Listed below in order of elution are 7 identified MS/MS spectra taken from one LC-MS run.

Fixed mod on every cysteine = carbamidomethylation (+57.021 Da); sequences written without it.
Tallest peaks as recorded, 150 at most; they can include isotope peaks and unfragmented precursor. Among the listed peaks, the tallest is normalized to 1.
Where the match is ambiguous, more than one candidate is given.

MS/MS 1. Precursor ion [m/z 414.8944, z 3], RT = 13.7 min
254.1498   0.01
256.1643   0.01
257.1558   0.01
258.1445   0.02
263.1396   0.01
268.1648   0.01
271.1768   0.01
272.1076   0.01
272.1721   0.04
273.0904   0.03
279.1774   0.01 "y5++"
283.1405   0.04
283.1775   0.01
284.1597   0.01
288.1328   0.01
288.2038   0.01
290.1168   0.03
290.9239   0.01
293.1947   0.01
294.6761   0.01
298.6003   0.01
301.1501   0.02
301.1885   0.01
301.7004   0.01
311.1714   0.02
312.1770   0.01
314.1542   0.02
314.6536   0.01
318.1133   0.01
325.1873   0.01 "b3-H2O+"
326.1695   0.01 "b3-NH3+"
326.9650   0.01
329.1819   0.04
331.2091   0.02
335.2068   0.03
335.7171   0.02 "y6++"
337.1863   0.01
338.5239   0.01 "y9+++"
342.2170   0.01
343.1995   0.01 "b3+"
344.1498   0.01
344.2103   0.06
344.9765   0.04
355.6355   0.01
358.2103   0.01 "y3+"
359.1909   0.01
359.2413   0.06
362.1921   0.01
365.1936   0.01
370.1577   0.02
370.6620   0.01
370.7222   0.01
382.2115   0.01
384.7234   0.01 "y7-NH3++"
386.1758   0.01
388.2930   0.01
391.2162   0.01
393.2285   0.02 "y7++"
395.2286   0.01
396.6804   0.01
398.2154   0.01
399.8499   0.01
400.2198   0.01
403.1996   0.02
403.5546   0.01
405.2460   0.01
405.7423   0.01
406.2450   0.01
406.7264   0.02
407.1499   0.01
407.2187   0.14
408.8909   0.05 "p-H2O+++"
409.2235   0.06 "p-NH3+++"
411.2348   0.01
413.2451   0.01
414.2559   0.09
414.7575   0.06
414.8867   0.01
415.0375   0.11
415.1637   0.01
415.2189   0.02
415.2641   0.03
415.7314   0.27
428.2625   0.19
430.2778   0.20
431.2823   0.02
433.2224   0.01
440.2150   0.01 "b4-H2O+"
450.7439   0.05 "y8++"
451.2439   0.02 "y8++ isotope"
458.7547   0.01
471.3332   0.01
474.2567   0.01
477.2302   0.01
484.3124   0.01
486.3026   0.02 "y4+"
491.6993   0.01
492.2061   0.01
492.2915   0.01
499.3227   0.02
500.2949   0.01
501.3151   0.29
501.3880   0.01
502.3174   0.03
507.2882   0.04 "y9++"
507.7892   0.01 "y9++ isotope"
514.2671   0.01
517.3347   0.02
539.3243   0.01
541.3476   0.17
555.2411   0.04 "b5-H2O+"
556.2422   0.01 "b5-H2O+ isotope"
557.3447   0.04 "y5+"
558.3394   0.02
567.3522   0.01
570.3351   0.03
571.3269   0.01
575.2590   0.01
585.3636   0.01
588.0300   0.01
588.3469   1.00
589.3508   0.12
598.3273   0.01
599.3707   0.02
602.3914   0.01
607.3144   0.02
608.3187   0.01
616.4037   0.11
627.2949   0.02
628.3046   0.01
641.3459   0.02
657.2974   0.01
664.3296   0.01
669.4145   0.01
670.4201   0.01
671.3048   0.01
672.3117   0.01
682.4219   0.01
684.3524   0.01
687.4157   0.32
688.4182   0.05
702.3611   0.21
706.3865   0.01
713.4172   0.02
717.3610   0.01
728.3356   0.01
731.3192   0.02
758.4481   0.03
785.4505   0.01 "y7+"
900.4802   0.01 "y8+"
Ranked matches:
1) QTLDDIAKNPK - strong
Elemental formula: C53H91N15O19
Intensity explained: 8%
Protein match: Uncharacterized protein (MXAN_2112, Q1DAI4)
Residues whose order the peaks leave open: Q1-T2, N9-K11
Likely also present: AAVSAAIAR, 2+, precursor 415.25. Ions: b4+ 329.1819, y3+ 359.2413, b5+ 400.2198, y4+ 430.2778, y5+ 501.3151, y6+ 588.3469, y7+ 687.4157

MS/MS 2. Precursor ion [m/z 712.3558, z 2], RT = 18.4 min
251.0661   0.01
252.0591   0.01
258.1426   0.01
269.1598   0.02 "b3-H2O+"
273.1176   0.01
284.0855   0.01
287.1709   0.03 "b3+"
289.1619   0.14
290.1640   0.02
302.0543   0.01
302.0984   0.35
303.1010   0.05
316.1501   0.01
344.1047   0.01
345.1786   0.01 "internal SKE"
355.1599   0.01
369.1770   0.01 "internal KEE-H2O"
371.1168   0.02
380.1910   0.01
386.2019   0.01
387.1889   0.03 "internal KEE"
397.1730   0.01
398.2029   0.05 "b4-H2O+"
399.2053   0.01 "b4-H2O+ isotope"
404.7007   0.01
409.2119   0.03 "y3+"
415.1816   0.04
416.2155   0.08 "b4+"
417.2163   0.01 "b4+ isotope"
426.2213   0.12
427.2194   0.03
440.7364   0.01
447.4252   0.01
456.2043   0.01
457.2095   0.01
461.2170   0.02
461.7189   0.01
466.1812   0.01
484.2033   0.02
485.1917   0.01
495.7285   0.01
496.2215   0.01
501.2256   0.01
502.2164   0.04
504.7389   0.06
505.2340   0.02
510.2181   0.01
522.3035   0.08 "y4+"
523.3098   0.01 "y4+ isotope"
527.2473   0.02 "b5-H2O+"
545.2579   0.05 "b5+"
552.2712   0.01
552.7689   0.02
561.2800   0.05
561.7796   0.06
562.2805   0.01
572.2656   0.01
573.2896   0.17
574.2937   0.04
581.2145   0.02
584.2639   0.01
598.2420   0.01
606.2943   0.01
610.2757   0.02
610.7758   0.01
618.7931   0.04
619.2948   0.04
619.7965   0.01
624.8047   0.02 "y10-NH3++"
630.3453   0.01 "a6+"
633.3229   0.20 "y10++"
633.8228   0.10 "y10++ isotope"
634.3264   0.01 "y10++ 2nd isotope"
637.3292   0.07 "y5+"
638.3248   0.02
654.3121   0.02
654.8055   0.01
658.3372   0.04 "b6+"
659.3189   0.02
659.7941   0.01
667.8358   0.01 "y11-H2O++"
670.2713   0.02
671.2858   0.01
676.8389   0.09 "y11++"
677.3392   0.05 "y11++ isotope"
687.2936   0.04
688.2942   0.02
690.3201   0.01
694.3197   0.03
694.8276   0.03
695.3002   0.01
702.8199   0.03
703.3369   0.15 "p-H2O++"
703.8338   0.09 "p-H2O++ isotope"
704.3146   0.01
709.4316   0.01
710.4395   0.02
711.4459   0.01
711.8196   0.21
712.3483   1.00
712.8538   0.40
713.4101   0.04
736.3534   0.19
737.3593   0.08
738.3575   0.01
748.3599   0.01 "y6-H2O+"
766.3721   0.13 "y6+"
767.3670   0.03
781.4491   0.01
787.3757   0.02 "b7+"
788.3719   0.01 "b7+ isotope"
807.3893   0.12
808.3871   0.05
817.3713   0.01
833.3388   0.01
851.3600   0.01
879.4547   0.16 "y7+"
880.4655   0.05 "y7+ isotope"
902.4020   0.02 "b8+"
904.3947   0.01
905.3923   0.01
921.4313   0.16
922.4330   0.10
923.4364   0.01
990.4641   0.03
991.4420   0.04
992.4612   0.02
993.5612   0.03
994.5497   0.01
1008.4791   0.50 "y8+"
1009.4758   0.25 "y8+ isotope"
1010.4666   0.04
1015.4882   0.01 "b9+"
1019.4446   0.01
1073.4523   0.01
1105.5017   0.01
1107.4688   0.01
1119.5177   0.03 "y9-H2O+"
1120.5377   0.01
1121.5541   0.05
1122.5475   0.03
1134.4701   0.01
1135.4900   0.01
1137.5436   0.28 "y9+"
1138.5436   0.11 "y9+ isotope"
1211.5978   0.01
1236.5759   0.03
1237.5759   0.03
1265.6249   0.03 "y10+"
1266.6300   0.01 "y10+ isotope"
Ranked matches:
1) ASKEELEDLYAR - very strong
Elemental formula: C61H98N16O23
Intensity explained: 37%
Protein match: Probable ATP-binding protein YbiT (MXAN_3339, Q1D735)
Residues whose order the peaks leave open: Y10-R12
Likely also present: DADLSNAYFHGGR, 2+, precursor 711.82. Ions: y3+ 289.1619, b3+ 302.0984, b4+ 415.1816, y4+ 426.2213, b5+ 502.2164, y5+ 573.2896, b7+ 687.2936, y6+ 736.3534, y7+ 807.3893, y8+ 921.4313, y10+ 1121.5541, y11+ 1236.5759

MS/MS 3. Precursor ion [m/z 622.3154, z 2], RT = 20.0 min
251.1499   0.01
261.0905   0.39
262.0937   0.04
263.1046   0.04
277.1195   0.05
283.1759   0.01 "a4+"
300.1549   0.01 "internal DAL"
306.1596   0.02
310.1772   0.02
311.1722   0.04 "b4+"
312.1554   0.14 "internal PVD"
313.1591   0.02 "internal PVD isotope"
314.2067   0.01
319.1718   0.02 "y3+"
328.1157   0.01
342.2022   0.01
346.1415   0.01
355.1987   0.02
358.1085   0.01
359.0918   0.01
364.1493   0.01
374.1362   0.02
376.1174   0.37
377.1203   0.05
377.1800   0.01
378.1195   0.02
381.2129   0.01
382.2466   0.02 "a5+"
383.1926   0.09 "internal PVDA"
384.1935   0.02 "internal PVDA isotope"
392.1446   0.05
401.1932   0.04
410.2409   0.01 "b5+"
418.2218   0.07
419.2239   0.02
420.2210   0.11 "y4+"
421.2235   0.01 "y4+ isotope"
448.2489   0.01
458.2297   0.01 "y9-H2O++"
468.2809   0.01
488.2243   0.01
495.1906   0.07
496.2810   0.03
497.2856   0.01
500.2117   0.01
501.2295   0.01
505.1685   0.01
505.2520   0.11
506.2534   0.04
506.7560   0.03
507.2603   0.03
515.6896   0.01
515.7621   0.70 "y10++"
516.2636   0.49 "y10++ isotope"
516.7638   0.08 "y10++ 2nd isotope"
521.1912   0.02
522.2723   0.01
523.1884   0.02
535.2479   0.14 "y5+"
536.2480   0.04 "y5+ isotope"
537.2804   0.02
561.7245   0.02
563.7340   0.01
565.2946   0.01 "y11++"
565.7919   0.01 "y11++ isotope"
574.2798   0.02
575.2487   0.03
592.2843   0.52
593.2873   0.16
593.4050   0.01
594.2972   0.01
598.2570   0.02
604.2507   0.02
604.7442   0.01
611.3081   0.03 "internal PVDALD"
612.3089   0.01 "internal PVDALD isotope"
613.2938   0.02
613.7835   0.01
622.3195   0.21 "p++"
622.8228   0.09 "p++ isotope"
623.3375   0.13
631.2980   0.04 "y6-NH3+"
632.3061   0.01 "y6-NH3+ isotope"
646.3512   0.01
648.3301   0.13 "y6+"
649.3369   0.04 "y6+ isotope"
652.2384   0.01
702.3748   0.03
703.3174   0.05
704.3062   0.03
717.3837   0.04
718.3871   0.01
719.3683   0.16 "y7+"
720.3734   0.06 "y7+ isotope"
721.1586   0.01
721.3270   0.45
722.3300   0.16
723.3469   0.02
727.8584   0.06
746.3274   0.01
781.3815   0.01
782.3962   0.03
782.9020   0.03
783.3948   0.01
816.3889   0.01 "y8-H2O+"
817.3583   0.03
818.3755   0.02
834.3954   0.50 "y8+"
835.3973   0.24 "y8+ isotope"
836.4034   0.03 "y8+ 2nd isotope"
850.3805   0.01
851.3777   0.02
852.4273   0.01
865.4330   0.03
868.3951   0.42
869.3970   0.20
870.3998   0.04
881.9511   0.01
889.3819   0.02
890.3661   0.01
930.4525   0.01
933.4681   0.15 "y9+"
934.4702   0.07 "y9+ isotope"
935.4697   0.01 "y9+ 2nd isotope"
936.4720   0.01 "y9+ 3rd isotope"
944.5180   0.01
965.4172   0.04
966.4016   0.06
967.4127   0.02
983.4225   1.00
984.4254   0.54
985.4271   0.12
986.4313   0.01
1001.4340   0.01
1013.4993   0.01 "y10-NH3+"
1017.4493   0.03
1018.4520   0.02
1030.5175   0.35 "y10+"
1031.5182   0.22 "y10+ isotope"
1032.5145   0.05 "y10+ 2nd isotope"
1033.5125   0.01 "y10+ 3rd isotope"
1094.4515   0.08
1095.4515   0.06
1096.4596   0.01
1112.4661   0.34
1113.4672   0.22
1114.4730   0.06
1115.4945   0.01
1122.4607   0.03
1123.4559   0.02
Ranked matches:
1) GGVPVDALDTSGR - very strong
Elemental formula: C51H86N16O20
Intensity explained: 38%
Protein match: Uncharacterized protein (MXAN_6932, Q1CX27)
Residues whose order the peaks leave open: S11-R13

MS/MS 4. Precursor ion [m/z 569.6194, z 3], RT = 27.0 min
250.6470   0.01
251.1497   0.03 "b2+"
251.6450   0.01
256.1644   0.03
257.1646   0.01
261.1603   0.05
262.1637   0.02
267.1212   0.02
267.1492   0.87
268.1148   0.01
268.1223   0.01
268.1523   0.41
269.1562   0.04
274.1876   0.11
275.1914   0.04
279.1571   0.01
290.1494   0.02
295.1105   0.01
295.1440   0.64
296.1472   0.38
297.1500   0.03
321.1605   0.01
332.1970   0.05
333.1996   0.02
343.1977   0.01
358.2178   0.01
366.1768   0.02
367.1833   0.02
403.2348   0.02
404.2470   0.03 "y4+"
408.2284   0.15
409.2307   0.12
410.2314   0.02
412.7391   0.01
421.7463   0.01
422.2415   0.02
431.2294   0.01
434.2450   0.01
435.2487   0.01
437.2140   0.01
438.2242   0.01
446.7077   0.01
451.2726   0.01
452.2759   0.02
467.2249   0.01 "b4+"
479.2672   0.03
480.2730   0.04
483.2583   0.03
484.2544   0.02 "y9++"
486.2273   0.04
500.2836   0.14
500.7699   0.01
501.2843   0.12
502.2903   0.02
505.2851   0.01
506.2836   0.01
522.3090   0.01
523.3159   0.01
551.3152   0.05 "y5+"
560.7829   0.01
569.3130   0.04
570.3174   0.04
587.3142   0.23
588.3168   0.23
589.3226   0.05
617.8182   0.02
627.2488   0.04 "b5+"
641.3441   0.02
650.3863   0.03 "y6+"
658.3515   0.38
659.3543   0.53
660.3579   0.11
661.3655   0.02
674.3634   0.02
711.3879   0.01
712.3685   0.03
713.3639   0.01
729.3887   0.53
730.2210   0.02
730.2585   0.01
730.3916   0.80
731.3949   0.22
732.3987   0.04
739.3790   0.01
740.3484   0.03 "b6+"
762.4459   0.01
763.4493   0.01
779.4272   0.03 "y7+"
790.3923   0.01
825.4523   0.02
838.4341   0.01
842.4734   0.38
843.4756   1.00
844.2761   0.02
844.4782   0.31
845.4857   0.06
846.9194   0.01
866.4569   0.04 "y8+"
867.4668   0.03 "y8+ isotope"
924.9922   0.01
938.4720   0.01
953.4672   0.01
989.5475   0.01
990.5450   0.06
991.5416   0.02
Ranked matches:
1) IHSECLTSEVFGSLK - strong
Elemental formula: C74H119N19O25S
Intensity explained: 4%
Protein match: GTP cyclohydrolase-2 (ribA, Q1D4N5)
Residues whose order the peaks leave open: I1-H2, S3-E4, G12-K15
Likely also present: FFLAASPEVR, 2+, precursor 568.81. Ions: y2+ 274.1876, b2+ 295.1440, b3+ 408.2284, y4+ 500.2836, y5+ 587.3142, y6+ 658.3515, y7+ 729.3887, y8+ 842.4734

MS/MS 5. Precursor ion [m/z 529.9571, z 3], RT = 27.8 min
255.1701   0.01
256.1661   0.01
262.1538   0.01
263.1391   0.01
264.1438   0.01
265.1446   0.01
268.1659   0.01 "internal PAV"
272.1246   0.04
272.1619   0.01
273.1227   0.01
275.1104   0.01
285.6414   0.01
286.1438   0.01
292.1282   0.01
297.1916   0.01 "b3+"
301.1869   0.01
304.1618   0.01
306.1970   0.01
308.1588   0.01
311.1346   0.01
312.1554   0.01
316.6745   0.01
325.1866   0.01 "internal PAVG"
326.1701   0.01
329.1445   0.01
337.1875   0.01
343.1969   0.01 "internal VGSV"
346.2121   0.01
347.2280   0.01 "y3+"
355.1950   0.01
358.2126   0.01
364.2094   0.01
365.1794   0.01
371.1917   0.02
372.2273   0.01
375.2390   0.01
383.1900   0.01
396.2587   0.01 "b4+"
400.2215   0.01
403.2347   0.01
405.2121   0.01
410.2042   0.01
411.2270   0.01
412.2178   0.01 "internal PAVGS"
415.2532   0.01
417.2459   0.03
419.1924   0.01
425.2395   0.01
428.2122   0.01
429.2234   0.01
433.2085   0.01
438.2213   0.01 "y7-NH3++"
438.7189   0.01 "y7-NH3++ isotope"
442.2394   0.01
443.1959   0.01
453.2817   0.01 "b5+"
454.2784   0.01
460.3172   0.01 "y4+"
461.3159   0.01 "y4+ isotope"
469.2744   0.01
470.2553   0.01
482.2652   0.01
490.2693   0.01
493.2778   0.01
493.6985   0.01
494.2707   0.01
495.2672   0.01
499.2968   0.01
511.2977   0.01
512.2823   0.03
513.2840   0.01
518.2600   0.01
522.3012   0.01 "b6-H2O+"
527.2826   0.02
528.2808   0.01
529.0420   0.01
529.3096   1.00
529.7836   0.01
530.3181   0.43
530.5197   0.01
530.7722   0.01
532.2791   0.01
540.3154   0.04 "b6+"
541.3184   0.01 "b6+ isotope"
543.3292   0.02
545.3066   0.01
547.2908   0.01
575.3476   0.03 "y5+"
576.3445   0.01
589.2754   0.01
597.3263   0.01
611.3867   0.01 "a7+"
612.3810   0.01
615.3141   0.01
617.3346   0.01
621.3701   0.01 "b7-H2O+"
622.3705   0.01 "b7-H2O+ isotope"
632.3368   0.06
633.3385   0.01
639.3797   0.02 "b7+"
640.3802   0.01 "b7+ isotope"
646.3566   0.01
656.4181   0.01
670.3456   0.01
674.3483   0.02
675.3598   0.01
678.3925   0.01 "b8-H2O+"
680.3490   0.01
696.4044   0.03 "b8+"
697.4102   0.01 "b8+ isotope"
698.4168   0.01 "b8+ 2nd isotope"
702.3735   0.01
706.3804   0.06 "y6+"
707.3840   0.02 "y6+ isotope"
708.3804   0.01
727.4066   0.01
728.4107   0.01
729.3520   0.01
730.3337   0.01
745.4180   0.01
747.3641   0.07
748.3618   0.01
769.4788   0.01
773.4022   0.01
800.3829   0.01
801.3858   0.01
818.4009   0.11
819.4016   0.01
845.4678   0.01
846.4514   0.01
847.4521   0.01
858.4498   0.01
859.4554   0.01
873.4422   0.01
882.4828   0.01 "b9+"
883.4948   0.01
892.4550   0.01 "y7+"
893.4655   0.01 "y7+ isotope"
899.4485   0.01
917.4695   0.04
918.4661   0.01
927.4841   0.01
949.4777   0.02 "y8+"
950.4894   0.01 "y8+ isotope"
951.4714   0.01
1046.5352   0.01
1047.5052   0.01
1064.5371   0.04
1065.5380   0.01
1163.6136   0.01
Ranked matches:
1) KPAVGSVGWMDLTVK - very strong
Elemental formula: C72H118N18O20S
Intensity explained: 14%
Protein match: Glyoxalase family protein (MXAN_6707, Q1CXP9)
Residues whose order the peaks leave open: K1-A3, T13-K15

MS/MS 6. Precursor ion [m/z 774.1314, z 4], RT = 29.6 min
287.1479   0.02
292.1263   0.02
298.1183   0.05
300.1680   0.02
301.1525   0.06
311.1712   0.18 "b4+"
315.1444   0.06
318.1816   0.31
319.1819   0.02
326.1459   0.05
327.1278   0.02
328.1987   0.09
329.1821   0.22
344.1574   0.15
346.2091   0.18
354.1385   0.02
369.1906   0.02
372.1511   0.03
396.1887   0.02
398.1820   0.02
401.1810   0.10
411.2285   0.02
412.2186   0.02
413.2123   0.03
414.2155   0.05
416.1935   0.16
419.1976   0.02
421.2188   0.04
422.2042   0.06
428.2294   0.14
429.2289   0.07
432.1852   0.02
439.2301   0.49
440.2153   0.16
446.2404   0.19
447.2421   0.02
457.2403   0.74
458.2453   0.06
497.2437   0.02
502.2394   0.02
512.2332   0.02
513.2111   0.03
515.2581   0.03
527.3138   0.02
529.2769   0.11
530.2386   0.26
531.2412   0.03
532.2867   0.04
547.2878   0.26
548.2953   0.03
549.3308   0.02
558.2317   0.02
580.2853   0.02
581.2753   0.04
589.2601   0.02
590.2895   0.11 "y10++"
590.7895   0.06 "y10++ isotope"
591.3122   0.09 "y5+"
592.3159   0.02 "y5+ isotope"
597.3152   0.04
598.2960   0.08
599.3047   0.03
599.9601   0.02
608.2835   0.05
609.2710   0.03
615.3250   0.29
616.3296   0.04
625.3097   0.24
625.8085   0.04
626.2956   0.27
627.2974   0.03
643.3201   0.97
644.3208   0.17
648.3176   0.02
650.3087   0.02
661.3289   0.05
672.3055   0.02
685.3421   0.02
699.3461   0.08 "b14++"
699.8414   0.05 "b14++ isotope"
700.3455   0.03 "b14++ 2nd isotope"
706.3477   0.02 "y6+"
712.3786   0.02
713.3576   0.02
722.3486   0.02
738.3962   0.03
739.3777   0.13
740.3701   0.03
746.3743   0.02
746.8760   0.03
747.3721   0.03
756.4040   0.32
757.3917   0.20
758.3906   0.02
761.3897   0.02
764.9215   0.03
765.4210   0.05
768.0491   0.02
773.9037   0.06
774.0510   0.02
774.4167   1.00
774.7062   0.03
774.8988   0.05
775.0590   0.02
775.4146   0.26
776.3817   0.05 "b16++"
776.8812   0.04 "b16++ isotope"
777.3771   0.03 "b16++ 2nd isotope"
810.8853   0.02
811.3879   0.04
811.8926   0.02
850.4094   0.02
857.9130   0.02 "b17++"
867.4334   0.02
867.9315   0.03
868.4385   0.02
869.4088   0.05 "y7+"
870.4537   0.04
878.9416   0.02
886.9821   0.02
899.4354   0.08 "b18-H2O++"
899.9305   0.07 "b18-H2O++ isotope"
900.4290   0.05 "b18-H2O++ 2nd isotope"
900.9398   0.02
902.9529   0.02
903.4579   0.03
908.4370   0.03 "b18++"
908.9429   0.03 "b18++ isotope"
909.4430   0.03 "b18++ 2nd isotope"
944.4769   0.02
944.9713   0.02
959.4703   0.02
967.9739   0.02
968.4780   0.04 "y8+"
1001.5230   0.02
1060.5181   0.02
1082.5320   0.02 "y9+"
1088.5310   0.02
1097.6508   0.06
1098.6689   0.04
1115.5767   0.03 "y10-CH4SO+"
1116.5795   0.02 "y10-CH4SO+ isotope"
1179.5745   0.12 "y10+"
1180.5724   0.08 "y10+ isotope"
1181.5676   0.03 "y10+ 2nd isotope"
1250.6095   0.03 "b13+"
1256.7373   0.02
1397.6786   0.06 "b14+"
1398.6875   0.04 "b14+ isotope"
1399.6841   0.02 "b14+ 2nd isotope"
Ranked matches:
1) VPGGPNVRDDSGVFPGYTVPNVYDPM[Oxidation]ISK - strong
Elemental formula: C138H209N35O44S
Intensity explained: 14%
Protein match: Propionyl-CoA carboxylase, alpha subunit (pccA, Q1DDA2)
Residues whose order the peaks leave open: V1-G4, P5-V13, P15-G16, P25-K29

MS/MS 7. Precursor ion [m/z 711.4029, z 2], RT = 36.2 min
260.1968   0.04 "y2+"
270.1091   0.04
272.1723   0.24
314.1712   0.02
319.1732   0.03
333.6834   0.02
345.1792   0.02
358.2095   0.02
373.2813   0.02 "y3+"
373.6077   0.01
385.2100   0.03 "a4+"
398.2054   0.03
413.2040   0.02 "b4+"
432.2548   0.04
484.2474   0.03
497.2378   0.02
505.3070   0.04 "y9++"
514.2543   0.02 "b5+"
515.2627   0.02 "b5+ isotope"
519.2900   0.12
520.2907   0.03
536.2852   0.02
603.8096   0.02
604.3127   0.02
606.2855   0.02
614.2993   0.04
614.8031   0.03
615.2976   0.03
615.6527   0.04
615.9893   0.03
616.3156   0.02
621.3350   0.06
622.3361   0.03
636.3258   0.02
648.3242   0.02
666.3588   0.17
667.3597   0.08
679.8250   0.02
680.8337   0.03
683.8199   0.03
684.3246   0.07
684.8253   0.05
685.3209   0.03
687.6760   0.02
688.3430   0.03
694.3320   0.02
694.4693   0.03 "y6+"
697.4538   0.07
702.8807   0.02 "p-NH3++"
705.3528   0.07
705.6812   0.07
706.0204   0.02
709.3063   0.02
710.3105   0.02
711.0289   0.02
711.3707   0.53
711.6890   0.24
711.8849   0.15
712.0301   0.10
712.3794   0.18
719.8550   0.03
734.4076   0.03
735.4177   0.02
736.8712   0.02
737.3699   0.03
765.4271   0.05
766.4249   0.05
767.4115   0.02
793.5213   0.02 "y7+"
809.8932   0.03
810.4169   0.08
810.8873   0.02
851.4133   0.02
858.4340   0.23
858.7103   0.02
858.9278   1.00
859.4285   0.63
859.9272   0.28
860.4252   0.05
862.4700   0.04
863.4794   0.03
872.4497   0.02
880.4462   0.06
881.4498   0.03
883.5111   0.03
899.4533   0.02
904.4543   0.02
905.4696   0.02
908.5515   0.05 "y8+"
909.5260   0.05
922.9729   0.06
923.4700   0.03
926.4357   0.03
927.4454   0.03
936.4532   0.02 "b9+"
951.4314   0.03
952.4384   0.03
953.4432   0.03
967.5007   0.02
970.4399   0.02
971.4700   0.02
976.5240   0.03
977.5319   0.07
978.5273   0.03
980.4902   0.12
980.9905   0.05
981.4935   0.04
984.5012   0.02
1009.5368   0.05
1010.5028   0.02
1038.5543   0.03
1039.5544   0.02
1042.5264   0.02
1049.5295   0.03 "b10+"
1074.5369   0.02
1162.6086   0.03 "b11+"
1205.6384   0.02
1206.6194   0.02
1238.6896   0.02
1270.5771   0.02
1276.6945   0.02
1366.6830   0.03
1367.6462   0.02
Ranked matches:
1) [Gln->pyro-Glu]-QTSLTDVAHLIIK - strong
Elemental formula: C64H108N16O20
Intensity explained: 5%
Protein match: DnaK family protein (MXAN_5159, Q1D211)
Residues whose order the peaks leave open: Q1-L4, A8-H9, I12-K13

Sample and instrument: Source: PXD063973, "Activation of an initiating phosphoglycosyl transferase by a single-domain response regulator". Sample organism: Myxococcus xanthus DK 1622. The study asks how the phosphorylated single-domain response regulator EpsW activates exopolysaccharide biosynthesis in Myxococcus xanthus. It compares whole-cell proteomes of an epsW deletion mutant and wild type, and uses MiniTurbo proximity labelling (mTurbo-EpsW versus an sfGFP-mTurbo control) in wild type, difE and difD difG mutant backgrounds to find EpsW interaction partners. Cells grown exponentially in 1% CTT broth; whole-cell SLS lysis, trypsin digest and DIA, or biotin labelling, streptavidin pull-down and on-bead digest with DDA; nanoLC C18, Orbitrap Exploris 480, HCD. Recorded for this sample: strain: DK1622 background; material: cells. The peptides result from digestion with trypsin. Instrument used: Orbitrap Exploris 480. Fragmentation used: HCD.